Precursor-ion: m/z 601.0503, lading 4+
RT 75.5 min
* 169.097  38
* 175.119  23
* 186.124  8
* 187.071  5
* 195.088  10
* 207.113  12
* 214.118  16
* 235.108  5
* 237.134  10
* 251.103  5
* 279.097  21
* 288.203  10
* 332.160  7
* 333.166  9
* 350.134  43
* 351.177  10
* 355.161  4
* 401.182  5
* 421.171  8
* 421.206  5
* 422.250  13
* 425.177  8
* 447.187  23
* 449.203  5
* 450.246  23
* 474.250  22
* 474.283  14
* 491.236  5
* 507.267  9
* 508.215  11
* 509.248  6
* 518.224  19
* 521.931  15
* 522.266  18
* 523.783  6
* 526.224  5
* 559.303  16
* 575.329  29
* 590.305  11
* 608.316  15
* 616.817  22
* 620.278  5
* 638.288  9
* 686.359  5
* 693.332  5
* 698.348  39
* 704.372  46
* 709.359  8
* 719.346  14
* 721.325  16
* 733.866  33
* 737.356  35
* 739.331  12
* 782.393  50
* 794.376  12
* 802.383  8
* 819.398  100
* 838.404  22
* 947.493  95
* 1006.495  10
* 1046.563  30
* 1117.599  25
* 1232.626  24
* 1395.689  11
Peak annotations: PA internal (169.097) | y1 (175.119) | a2 (186.124) | DA internal (187.071) | HG internal (195.088) | AY-CO internal (207.113) | b2 (214.118) | AY internal (235.108) | VH internal (237.134) | YD-CO internal (251.103) | YD internal (279.097) | y2 (288.203) | PAY internal (332.160) | AYD internal (350.134) | NVH internal (351.177) | AYDA internal (421.171) | a4 (422.250) | HGTE internal (425.177) | PAYD internal (447.187) | YDAV internal (449.203) | b4 (450.246) | y7++ (474.250) | y3 (474.283) | b5 (507.267) | PAYDA internal (518.224) | y13+++ (521.931) | y13+++ isotope (522.266) | y8++ (523.783) | y9++ (559.303) | y4 (575.329) | b6-H2O (590.305) | b6 (608.316) | y10++ (616.817) | y5-H2O (686.359) | y11++ (698.348) | y5 (704.372) | a7 (709.359) | b7-H2O (719.346) | y12++ (733.866) | b7 (737.356) | y13++ (782.393) | y6 (819.398) | b8 (838.404) | y7 (947.493) | b10 (1006.495) | y8 (1046.563) | y9 (1117.599) | y10 (1232.626) | y11 (1395.689)
Candidate: VNVHGTETPAYDAVKDETWLR
Estimated confidence: 99%
Precursor mass error: +0.5 ppm
Cleavages seen: 18 of 20
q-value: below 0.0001
Source protein: Malate dehydrogenase (LOC127355049, A0A8C4GJ15)
Species: Dicentrarchus labrax
Precursor neutral mass: 2400.172 Da

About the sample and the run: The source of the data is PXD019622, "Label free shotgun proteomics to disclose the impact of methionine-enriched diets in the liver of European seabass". The sample was prepared from Dicentrarchus labrax. Peptides were produced with trypsin as the protease. Spectra from Q Exactive.